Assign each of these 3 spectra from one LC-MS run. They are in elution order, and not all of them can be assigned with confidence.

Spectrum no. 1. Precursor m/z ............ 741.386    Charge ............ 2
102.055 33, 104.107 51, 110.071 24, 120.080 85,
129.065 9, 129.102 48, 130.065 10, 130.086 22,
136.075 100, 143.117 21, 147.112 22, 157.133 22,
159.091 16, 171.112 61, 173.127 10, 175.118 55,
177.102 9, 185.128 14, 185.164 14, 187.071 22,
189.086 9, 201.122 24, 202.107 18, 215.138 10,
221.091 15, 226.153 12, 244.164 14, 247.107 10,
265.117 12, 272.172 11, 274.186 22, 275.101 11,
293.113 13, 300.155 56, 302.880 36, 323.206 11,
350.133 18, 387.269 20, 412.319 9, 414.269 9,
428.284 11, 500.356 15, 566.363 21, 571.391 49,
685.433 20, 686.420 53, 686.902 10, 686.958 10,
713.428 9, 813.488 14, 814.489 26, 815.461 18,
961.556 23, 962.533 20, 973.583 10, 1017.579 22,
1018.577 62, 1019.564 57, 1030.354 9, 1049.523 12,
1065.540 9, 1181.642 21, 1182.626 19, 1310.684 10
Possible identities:
1. LGEYGFQ[Deamidated]N[Deamidated]AILVR [0.45]
2. LGEYGFQ[Deamidated]N[Deamidated]ALIVR [0.45]
I/L variants: identical fragment masses.
Precursor neutral mass: 1480.757 Da
Ions assigned (best match):
175.118: y1
274.186: y2
387.269: y3
500.356: y4
571.391: y5
686.420: y6
815.461: y7
962.533: y8
1019.564: y9
1182.626: y10
171.112: b2
300.155: b3
143.117: a2
157.133: internal AI-CO
185.128: internal AI
187.071: internal GE
221.091: internal YG
265.117: internal EY-CO
275.101: internal EY-H2O
293.113: internal EY
350.133: internal GEY
102.055: Imm-E
120.080: Imm-F
136.075: Imm-Y

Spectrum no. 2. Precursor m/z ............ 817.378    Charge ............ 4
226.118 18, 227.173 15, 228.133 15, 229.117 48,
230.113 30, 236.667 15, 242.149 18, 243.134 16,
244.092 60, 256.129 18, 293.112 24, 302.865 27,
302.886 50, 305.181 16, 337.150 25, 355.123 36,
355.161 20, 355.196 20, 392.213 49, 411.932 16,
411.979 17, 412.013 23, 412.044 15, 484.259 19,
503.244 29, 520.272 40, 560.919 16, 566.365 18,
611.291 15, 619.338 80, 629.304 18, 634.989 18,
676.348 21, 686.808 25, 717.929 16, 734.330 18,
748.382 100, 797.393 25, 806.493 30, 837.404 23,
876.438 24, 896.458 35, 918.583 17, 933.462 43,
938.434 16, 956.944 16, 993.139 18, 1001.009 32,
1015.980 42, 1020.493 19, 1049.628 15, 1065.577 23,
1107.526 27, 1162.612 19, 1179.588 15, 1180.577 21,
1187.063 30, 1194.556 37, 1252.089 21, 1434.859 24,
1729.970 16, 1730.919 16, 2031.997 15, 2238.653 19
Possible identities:
1. DIEN[Deamidated]QYETQITQIEHEVSSSGQEVQSSAK selected as M+1 [0.70]
2. DIENQ[Deamidated]YETQITQIEHEVSSSGQEVQSSAK selected as M+1 [0.10]
Precursor neutral mass: 3265.483 Da (M+1 peak)
Ions assigned (best match):
305.181: y3
392.213: y4
520.272: y5
619.338: y6
748.382: y7
876.438: y8
933.462: y9
1020.493: y10
1107.526: y11
1194.556: y12
1015.980: y19 2+
229.117: b2
503.244: y5-NH3
956.944: y18-NH3 2+

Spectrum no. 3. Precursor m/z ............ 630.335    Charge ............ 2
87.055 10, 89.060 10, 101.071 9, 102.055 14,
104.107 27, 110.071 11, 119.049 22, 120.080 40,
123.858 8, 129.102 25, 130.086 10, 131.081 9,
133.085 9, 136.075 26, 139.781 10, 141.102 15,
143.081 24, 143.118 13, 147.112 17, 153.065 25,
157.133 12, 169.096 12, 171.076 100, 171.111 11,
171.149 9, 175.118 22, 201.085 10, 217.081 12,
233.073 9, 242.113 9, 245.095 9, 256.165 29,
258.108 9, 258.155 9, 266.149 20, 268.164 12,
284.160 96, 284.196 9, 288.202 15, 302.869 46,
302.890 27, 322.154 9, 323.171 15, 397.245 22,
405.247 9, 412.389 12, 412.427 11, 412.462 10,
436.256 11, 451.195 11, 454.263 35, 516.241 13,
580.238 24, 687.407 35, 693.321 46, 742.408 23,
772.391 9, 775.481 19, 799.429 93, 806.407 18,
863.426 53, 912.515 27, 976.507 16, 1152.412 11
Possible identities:
1. [Acetyl]-AGLLGLLEEM[Oxidation]R [0.85]
Precursor neutral mass: 1258.655 Da | Order taken from the database: A1-G2
Ions assigned:
175.118: y1
322.154: y2
451.195: y3
580.238: y4
693.321: y5
806.407: y6
863.426: y7
976.507: y8
171.076: b2
284.160: b3
397.245: b4
454.263: b5
258.155: y2-CH4SO
516.241: y4-CH4SO
742.408: y6-CH4SO
799.429: y7-CH4SO
912.515: y8-CH4SO
153.065: b2-H2O
266.149: b3-H2O
436.256: b5-H2O
143.081: a2
256.165: a3
143.118: internal GL-CO
171.111: internal GL
284.196: internal GLL
102.055: Imm-E

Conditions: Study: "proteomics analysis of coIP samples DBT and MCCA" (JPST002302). Sample origin: Mus musculus. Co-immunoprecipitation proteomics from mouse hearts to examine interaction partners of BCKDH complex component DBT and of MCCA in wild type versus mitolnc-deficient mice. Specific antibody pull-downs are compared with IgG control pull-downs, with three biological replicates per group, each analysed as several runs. Recorded for this sample: treatment: anti-MCCA antibody pull-down. Proteins were subjected to digestion with trypsin. The mass spectrometer used was Q Exactive, with HCD as the fragmentation method.